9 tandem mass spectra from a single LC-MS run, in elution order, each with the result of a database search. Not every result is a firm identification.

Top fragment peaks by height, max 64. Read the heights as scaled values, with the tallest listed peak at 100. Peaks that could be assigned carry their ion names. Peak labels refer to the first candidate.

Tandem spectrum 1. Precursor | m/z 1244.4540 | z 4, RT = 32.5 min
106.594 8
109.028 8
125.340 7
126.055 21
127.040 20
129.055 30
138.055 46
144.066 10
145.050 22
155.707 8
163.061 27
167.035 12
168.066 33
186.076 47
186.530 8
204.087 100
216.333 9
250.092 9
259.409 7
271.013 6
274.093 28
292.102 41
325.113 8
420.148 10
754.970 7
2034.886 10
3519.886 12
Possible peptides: unassigned
Measured neutral mass: 4973.787 Da

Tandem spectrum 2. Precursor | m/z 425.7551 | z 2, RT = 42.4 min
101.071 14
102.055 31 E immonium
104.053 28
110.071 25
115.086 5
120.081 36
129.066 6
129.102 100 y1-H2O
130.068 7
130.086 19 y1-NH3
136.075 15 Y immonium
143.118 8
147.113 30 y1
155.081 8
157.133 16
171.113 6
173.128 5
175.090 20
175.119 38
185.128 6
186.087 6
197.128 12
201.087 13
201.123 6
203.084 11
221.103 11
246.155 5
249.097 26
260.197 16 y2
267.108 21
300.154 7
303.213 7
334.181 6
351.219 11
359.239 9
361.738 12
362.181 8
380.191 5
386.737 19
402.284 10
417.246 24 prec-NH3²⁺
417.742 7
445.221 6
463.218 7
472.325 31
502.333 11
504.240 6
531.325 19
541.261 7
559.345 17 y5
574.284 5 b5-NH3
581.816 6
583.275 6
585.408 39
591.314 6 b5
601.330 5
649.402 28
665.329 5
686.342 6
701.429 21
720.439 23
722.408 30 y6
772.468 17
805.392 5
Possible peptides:
1. KYGIEIK	very likely
Elemental formula: C40H67N9O11 | Backbone bonds with an ion: 4 of 6 | Measured neutral mass: 849.496 Da | Order not fixed by the main ion series: G3-E5
Likely interfering peptide: EHILLAR, 2+, precursor 426.26. Ions: 175.12: y1 | 246.16: y2 | 267.11: b2 | 359.24: y3 | 380.19: b3 | 472.33: y4 | 585.41: y5

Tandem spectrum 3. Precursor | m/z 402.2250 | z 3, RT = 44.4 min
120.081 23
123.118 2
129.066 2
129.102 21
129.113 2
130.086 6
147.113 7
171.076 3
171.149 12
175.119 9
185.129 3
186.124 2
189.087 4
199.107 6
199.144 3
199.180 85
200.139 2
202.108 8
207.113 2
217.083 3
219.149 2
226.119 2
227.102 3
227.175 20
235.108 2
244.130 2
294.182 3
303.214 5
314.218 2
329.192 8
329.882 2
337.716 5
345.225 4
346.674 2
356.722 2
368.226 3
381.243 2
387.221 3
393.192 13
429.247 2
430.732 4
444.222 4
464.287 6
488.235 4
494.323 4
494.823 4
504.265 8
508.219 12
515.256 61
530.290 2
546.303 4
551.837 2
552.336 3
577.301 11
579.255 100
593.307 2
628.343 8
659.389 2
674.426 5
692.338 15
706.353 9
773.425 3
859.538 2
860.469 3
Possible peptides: no reliable match
Measured neutral mass: 1203.653 Da

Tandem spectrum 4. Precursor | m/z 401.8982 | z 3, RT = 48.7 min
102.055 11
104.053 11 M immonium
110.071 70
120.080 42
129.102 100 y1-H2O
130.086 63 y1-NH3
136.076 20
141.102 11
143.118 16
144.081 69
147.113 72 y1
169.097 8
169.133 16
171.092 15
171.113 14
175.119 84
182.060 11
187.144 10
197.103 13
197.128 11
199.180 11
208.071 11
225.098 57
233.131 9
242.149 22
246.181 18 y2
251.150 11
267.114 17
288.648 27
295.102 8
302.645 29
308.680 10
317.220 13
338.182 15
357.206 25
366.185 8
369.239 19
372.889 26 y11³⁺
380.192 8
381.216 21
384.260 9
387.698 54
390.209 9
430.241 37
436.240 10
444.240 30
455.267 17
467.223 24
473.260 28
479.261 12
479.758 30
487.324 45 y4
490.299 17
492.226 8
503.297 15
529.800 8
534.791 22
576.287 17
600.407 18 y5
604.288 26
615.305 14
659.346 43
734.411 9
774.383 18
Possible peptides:
1. SMGTGIGLQLVK	likely
Measured neutral mass: 1202.673 Da

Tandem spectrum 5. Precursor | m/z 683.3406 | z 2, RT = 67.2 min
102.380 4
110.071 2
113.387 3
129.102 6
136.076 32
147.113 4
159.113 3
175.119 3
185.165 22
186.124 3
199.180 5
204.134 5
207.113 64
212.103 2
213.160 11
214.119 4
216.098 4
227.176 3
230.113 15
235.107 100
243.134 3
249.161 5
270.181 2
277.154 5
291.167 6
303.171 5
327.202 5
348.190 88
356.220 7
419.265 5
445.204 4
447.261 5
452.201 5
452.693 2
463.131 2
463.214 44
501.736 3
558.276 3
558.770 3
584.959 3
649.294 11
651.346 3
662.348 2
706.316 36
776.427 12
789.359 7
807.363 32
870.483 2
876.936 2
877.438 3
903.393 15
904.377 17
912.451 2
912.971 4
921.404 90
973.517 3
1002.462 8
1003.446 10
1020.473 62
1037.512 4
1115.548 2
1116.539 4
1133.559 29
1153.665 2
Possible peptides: unknown
Measured neutral mass: 1364.667 Da

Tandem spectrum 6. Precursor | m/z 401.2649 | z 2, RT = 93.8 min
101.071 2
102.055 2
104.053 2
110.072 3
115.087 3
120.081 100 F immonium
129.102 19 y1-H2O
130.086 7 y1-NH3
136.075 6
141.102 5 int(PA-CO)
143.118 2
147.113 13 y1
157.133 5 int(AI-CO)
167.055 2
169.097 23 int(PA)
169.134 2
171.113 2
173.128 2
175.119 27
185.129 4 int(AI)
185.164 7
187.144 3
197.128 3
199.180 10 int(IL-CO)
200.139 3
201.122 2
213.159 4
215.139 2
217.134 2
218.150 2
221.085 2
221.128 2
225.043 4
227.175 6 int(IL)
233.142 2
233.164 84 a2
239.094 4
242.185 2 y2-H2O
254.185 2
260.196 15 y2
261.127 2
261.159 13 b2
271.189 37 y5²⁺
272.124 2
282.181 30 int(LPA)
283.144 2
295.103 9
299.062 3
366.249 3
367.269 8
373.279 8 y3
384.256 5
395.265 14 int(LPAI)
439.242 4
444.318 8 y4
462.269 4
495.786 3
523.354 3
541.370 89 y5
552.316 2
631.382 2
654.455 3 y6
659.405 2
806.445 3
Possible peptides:
1. FLPAILK	very likely
Elemental formula: C41H68N8O8 | Backbone bonds with an ion: 6 of 6 | Measured neutral mass: 800.515 Da | Order not fixed by the main ion series: none

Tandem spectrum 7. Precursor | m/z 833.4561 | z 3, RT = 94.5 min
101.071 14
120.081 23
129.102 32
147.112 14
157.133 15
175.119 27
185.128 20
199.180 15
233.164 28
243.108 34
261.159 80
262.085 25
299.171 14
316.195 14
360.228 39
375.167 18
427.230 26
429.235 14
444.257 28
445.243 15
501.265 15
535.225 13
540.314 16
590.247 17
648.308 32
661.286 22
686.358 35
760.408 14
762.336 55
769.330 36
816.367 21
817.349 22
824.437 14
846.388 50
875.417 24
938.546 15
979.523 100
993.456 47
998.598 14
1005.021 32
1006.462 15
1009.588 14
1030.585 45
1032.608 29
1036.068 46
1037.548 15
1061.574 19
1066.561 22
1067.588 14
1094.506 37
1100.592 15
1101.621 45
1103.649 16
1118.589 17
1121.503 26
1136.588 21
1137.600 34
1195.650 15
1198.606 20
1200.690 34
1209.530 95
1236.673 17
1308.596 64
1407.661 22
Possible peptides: not identified
Measured neutral mass: 2497.346 Da
Several fragments fit a peptide of similar m/z: LFVVDTFC(+57.02)GANPATR, 2+, precursor 834.41. Ions: 175.12: y1 | 261.16: b2 | 360.23: b3 | 444.26: y4 | 686.36: y7 | 846.39: y8 | 993.46: y9 | 1094.51: y10 | 1209.53: y11 | 1308.60: y12 | 1407.66: y13

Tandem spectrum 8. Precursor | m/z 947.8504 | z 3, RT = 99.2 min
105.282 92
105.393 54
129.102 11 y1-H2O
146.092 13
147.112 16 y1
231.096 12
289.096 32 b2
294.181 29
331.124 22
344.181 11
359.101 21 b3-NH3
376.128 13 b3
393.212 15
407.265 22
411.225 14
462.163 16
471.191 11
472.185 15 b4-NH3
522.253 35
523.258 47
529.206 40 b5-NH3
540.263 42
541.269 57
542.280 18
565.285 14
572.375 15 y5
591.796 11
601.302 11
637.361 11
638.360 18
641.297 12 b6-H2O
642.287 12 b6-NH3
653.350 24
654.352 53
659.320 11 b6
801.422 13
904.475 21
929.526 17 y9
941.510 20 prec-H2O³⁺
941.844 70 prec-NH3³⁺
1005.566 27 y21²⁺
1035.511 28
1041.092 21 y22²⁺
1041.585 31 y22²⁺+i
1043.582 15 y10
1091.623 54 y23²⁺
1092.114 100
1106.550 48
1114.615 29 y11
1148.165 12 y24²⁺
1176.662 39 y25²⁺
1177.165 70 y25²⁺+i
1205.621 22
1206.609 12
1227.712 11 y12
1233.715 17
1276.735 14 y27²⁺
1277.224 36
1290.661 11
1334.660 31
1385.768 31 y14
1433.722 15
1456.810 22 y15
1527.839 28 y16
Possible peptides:
1. QC(+57.02)SLGITAGQLAIAAGTIANSGVNPVTKK via the M+1 peak	very likely
Elemental formula: C121H210N36O40S | Backbone bonds with an ion: 16 of 28 | Measured neutral mass: 2840.529 Da (M+1 peak) | Order not fixed by the main ion series: Q1-C2, G9-I13, G16-T17, S21-N24, P25-K28
Likely interfering peptide: SNEMVEVAMSDISNQLK, 2+, precursor 947.94. Ions: 331.12: b3 | 462.16: b4 | 904.48: y8 | 1035.51: y9 | 1106.55: y10 | 1205.62: y11 | 1334.66: y12 | 1433.72: y13

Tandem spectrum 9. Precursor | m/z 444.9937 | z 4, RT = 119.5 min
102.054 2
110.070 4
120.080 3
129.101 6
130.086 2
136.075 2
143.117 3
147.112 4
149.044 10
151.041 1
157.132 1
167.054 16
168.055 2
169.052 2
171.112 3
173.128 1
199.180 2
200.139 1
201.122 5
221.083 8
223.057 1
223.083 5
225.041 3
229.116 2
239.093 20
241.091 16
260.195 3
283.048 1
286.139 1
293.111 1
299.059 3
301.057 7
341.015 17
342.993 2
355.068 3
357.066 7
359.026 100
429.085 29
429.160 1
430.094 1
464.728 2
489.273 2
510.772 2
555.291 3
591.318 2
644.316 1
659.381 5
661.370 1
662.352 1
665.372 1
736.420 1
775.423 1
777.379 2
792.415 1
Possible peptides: not identified
Measured neutral mass: 1775.946 Da

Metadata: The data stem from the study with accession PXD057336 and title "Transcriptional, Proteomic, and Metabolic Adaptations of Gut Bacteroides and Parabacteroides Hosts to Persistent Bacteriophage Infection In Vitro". Protease: trypsin. MS/MS on Orbitrap Exploris 480, fragmentation by HCD.